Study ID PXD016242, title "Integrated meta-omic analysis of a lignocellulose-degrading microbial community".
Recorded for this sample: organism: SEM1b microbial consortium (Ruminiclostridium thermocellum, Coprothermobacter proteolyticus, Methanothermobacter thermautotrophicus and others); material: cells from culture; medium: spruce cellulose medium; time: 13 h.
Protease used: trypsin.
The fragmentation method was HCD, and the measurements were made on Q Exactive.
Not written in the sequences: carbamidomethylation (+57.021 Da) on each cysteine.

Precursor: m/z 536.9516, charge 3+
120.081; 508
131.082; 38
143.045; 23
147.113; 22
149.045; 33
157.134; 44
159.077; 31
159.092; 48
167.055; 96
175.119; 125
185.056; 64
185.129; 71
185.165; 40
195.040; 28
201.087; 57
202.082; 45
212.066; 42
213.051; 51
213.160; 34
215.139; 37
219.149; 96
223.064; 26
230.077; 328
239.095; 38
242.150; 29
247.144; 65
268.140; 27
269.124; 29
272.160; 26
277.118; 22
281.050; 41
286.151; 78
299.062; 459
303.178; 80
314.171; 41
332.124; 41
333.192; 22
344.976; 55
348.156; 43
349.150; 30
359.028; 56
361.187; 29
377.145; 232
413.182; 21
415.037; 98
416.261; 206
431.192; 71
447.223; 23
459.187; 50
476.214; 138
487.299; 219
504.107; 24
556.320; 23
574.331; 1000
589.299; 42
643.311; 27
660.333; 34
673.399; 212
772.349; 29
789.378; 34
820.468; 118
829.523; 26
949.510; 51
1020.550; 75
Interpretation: DNFVIAEFVSAIQR (almost certain)
PTMs: none; Elemental formula: C73H113N19O22; Theoretical neutral mass: 1607.8308 Da; Error: +1.4 ppm; Matched intensity: 76%; Backbone bonds with an ion: 12 of 13; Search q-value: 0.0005; Organism: Acetivibrio thermocellus; Order taken from the database: D1-N2
Peak assignments:
  574.331 y5
  120.081 imm(F)
  230.077 b2
  377.145 b3
  487.299 y4
  673.399 y6
  416.261 y3
  476.214 b4
  175.119 y1
  820.468 y7
  219.149 FV-CO internal
  303.178 y2
  286.151 y2-NH3
  1020.550 y9
  185.129 IA internal
  247.144 FV internal
  201.087 AE internal
  949.510 y8
  213.051 b2-NH3
  459.187 b4-NH3
  202.082 a2
  157.134 IA-CO internal
  348.156 AEF internal
  589.299 b5
  212.066 b2-H2O
  314.171 IAE internal
  185.165 VI-CO internal
  131.082 SA-CO internal
  789.378 b7
  660.333 b6
  213.160 VI internal
  159.077 SA internal
  349.150 a3
  772.349 b7-NH3
  361.187 NFV internal
  242.150 IQ internal
  643.311 b6-NH3
  272.160 SAI internal
  556.320 y5-H2O
  447.223 AEFV internal
  277.118 EF internal